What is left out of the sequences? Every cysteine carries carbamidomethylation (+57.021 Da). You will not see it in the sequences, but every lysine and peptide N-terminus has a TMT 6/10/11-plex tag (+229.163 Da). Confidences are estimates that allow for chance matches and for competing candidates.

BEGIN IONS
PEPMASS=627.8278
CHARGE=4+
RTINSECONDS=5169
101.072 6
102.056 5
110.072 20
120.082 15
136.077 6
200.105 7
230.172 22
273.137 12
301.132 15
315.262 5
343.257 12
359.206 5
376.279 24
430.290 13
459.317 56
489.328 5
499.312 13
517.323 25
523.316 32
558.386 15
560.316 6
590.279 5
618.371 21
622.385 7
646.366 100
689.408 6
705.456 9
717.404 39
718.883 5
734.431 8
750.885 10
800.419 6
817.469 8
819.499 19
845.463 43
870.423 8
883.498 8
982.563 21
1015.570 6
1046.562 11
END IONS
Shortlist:
1. LSSEAQVAM[Oxidation]YHYNFVM[Oxidation]K (0.99)
Calculated mass: 2507.2594 Da; Precursor mass error: +9.0 ppm; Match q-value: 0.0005; Protein match: Reductive dehalogenase (Dhaf_0713, B8FVZ1); Residues: 115-131; Taxon: Desulfitobacterium hafniense; Neutral mass: 2507.282 Da; Order taken from the database: V7-A8, M9-H11
Labelled peaks:
y1 376.28
y2 523.32
y3 622.39
y5 883.50
y6 1046.56
b1 343.26
b2 430.29
b3 517.32
b4 646.37
b5 717.40
b6 845.46
b8 1015.57
b13(2+) 870.42
y2-CH4SO 459.32
y3-CH4SO 558.39
y4-CH4SO 705.46
y5-CH4SO 819.50
y6-CH4SO 982.56
b3-H2O 499.31
a1 315.26
a3 489.33
a4 618.37
a5 689.41
a6 817.47
int(AQ) 200.11
int(YH-CO) 273.14
int(YH) 301.13
imm Q 101.07
imm E 102.06
imm H 110.07
imm F 120.08
imm Y 136.08
tag ion 230.17

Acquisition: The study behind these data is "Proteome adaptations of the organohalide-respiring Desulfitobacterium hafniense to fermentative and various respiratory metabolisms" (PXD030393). The sample was sourced from Desulfitobacterium hafniense DCB-2. Recorded for this sample: strain: DCB-2; material: cells; extract: OFF-Gel peptide fraction; fraction: 09. enzyme=trypsin. The fragmentation method was HCD, and the measurements were made on Orbitrap Fusion Lumos.